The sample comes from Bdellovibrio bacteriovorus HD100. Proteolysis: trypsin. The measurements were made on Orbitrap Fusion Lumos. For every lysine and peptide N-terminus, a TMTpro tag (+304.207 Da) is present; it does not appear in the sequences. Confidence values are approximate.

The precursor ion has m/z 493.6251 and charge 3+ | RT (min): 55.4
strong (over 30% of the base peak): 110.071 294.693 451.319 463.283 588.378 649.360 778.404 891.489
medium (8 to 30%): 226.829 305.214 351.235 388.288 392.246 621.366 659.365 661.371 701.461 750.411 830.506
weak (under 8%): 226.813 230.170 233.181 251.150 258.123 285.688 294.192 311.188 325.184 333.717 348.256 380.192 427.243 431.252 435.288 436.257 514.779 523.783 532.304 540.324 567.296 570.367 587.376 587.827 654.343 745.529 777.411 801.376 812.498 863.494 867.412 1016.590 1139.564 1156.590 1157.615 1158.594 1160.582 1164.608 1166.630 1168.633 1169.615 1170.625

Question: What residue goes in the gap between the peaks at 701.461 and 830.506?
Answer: A residue mass of 129.043, that of glutamate (E), matches the observed gap of 129.045.

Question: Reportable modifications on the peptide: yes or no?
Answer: No, none.

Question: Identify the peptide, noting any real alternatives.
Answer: SAWELHK, probability 0.99

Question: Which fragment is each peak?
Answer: 110.071 imm(H); 251.150 int LH; 258.123 int AW; 294.693 y2++; 305.214 whole tag; 351.235 y3++; 380.192 int ELH; 392.246 b1; 435.288 a2; 451.319 y1; 463.283 b2; 514.779 b6++; 570.367 y2-H2O; 588.378 y2; 621.366 a3; 649.360 b3; 701.461 y3; 750.411 a4; 778.404 b4; 812.498 y4-H2O; 830.506 y4; 863.494 a5; 891.489 b5; 1016.590 y5

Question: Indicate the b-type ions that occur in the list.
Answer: b1, b2, b3, b4, b5 and b6.

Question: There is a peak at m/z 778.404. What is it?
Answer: The annotation at m/z 778.404 is b4, which stands for the first 4 residues (SAWE), charge 1+.

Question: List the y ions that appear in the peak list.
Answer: y1, y2, y3, y4 and y5.

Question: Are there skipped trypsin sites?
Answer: Zero missed sites.